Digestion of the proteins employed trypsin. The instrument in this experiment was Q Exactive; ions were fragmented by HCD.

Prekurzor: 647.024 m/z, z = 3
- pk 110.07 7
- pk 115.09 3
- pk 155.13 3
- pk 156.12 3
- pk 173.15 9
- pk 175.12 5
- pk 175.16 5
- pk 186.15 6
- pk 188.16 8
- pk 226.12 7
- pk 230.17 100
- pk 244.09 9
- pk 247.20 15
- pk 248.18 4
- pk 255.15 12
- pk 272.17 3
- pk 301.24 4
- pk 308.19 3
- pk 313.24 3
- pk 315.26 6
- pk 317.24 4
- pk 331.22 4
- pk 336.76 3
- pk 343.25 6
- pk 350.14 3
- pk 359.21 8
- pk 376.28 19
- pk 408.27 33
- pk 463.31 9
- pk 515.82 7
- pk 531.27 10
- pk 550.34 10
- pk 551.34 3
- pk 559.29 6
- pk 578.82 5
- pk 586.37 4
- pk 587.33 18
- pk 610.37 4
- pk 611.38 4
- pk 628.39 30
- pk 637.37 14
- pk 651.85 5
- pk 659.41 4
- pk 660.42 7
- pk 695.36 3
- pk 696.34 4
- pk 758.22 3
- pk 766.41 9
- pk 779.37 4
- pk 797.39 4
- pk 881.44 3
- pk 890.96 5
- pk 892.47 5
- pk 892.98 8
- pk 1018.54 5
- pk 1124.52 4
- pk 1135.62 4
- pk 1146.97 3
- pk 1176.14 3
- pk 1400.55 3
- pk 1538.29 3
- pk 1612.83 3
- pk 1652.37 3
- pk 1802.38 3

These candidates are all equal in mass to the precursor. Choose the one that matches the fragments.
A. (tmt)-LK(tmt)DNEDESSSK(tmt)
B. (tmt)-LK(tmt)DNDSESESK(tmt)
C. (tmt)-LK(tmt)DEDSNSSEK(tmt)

Answer: A

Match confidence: 0.99
Fragment matches: 376.28 y1, 463.31 y2, 550.34 y3, 637.37 y4, 766.41 y5, 881.44 y6, 1124.52 y8, 343.25 b1, 408.27 b3^2, 587.33 b6^2, 651.85 b7^2, 695.36 b8^2, 578.82 b6-17^2, 315.26 a1, 230.17 whole tag